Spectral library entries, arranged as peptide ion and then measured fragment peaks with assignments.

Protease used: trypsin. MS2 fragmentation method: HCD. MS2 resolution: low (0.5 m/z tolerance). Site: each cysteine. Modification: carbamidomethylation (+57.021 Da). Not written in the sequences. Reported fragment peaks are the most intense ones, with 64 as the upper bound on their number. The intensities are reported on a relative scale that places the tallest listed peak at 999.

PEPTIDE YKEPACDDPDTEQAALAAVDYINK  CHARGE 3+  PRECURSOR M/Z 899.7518
147.10	180	y1
157.12	182	?
169.12	177	?
183.21	187	?
185.13	366	?
211.18	279	b3 2+
213.08	443	?
231.08	210	?
240.12	338	?
244.16	235	y2-NH3
256.16	306	?
261.16	914	y2
279.08	204	?
286.17	477	?
292.20	539	b2
296.15	294	?
314.18	243	?
315.21	232	?
327.29	194	?
329.20	266	?
357.18	336	?
374.25	555	y3
391.12	375	?
392.09	227	?
421.30	791	b3
422.27	249	b3 M+1
425.25	209	?
426.29	179	?
443.23	224	?
444.16	363	?
449.21	189	?
492.30	257	?
520.28	370	?
534.33	315	?
537.36	715	y4
538.31	216	y4 M+1
541.30	195	?
559.28	977	?
560.20	350	?
571.26	311	?
572.34	200	?
589.36	186	b5
605.37	310	?
633.35	207	?
652.44	403	y5
751.49	487	y6
752.42	327	?
771.44	360	?
775.42	177	b13 2+
816.41	177	?
822.53	999	y7
823.56	589	y7 M+1
893.59	807	y8
894.56	377	y8 M+1
979.49	566	b8
980.49	323	b8 M+1
1006.66	702	y9
1007.62	400	y9 M+1
1077.72	623	y10
1078.71	417	y10 M+1
1148.70	364	y11
1149.75	268	y11 M+1
1191.61	226	b10
1192.57	195	b10 M+1
Match confidence: high, 99%

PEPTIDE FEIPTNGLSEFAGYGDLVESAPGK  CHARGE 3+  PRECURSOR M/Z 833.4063
147.14	119	y1
155.11	42	?
173.08	49	?
186.11	50	?
193.06	71	?
199.05	65	?
201.11	41	?
204.16	181	y2
213.20	41	?
221.16	57	?
229.17	64	?
249.13	409	a2
277.13	634	b2
278.18	77	?
283.20	82	y3-H2O
286.08	51	?
301.24	999	y3
302.17	118	?
328.26	43	?
336.08	62	?
337.10	48	?
357.24	39	?
369.07	61	?
371.14	53	?
372.25	203	y4 or b3-H2O
373.26	48	?
385.24	43	?
390.16	50	b3
456.18	70	?
459.34	155	y5
466.20	66	?
478.34	39	?
484.29	110	?
525.30	39	?
553.21	69	?
570.31	99	b5-H2O or y6-H2O
571.32	48	?
577.33	40	?
588.39	286	y6 or b5
589.28	68	?
605.32	45	?
682.39	54	b13 2+
687.48	202	y7
688.42	49	y7 M+1
700.37	148	?
760.54	54	?
800.60	124	y8
813.43	52	?
819.49	49	?
829.55	52	?
847.44	86	?
873.52	46	?
915.62	42	y9
918.54	63	?
960.48	39	?
972.64	341	y10
973.68	92	y10 M+1
975.57	71	?
1089.66	113	?
1135.71	52	y11
1192.66	167	y12
1193.65	60	y12 M+1
1263.77	39	y13
1310.65	60	?
Match confidence: high, 99%